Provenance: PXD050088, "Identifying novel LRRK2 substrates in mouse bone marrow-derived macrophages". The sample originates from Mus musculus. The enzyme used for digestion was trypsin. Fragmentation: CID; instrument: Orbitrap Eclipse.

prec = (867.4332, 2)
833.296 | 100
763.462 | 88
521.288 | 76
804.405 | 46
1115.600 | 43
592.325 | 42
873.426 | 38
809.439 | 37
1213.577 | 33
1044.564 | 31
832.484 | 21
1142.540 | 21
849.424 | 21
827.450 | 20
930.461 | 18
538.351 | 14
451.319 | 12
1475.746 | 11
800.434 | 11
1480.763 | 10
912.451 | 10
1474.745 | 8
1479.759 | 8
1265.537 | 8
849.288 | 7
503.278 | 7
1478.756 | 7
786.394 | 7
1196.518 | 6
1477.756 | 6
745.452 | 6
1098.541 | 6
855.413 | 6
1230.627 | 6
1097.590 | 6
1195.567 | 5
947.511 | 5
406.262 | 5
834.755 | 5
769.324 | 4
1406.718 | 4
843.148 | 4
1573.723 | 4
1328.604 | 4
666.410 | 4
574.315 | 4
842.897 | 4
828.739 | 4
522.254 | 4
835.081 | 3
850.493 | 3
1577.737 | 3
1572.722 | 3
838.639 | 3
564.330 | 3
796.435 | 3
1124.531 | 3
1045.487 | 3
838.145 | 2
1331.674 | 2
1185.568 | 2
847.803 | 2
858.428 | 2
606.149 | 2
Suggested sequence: (tmtpro)-TDAPDS(ph)PQSK(tmtpro) (high)
Theoretical neutral mass: 1732.8530 Da
Cleavages seen: 9 of 9
Protein: Interleukin-1 receptor-associated kinase-like 2 (Irak2, Q8CFA1)
Position in protein: 163-172
Species: Mus musculus
Neutral mass: 1732.852 Da
Fragment annotation:
833.296 | 100 = unassigned
763.462 | 88 = y4
521.288 | 76 = b2
804.405 | 46 = b5
1115.600 | 43 = y8-98
592.325 | 42 = b3
873.426 | 38 = b6-98
809.439 | 37 = unassigned
1213.577 | 33 = y8
1044.564 | 31 = y7-98
832.484 | 21 = y5-98
1142.540 | 21 = y7
849.424 | 21 = unassigned
827.450 | 20 = unassigned
930.461 | 18 = y5
538.351 | 14 = y2
451.319 | 12 = y1
1475.746 | 11 = unassigned
800.434 | 11 = unassigned
1480.763 | 10 = unassigned
912.451 | 10 = y5-18
1474.745 | 8 = unassigned
1479.759 | 8 = unassigned
1265.537 | 8 = b9-18
849.288 | 7 = unassigned
503.278 | 7 = b2-18
1478.756 | 7 = unassigned
786.394 | 7 = b5-18
1196.518 | 6 = b8
1477.756 | 6 = unassigned
745.452 | 6 = y4-18
1098.541 | 6 = b8-98
855.413 | 6 = unassigned
1230.627 | 6 = y9-98
1097.590 | 6 = unassigned
1195.567 | 5 = y8-18
947.511 | 5 = y6-98
406.262 | 5 = b1
834.755 | 5 = unassigned
769.324 | 4 = unassigned
1406.718 | 4 = unassigned
843.148 | 4 = unassigned
1573.723 | 4 = unassigned
1328.604 | 4 = y9
666.410 | 4 = y3
574.315 | 4 = b3-18
842.897 | 4 = unassigned
828.739 | 4 = unassigned
522.254 | 4 = unassigned
835.081 | 3 = unassigned
850.493 | 3 = unassigned
1577.737 | 3 = unassigned
1572.722 | 3 = unassigned
838.639 | 3 = unassigned
564.330 | 3 = a3
796.435 | 3 = unassigned
1124.531 | 3 = y7-18
1045.487 | 3 = y6
838.145 | 2 = unassigned
1331.674 | 2 = unassigned
1185.568 | 2 = b9-98
847.803 | 2 = unassigned
858.428 | 2 = precursor-18^2
606.149 | 2 = unassigned